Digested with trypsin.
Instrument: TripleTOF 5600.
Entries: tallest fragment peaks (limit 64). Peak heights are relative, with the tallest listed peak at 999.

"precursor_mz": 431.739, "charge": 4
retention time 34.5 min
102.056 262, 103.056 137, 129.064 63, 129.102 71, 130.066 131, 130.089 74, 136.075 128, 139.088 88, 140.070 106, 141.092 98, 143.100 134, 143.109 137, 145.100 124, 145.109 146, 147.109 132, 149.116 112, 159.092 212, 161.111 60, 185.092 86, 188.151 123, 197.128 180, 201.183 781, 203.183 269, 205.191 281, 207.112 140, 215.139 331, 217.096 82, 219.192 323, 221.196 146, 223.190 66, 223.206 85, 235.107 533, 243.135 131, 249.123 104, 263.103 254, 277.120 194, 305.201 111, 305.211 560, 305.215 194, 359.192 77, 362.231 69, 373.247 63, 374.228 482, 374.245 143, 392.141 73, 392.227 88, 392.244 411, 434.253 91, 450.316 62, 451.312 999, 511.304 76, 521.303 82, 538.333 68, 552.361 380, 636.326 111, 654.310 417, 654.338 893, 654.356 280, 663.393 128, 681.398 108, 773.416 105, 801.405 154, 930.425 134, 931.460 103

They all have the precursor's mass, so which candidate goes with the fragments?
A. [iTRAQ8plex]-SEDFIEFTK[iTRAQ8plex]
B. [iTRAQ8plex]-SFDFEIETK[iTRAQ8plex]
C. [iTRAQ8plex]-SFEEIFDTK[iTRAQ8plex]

Chosen: B ([iTRAQ8plex]-SFDFEIETK[iTRAQ8plex]).

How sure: firm
Fragment matches:
mz,ion
305.211,intact tag
392.141,internal DFE
392.244,b1
451.312,y1
521.303,b2-H2O
552.361,y2
636.326,b3-H2O
654.338,b3
663.393,y3-H2O
681.398,y3
801.405,b4